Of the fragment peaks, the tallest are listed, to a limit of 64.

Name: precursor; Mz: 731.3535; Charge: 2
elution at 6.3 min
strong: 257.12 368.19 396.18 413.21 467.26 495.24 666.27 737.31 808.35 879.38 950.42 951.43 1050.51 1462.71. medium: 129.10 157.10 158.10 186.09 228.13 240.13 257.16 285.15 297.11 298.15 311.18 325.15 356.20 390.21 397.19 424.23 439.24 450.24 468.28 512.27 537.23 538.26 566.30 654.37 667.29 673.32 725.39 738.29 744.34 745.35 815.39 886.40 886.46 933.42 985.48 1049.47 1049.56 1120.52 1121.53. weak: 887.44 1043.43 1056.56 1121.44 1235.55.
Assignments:
a_2	129.10
b_2	157.10
int(ANA)	257.12
int(VAN)	285.15
b_4-NH3	325.15
b_5-NH3	396.18
b_5	413.21
b_6	512.27
y_4	537.23
b_7-NH3	566.30
y_5	666.27
b_9	725.39
y_6	737.31
y_7	808.35
y_8-CH4SO	815.39
y_8	879.38
y_9	950.42
y_11	1120.52
Putative IDs: {"GVANAVAAAAEM(ox)NEK": 0.99}
Modified residues: oxidation on M12
Monoisotopic mass: 1460.6929 Da
Observed mass: 1460.692 Da

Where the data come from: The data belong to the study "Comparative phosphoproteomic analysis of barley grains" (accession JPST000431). The study asks how abscisic acid signalling through protein phosphorylation changes during after-ripening, when barley seed dormancy is lost. Phosphoproteomes of embryos from barley grains were compared. Experimental condition: organism: Hordeum vulgare; material: seed embryo; extract: phosphopeptide enrichment (HAMMOC). Protein cleavage by trypsin. Run on TripleTOF 5600.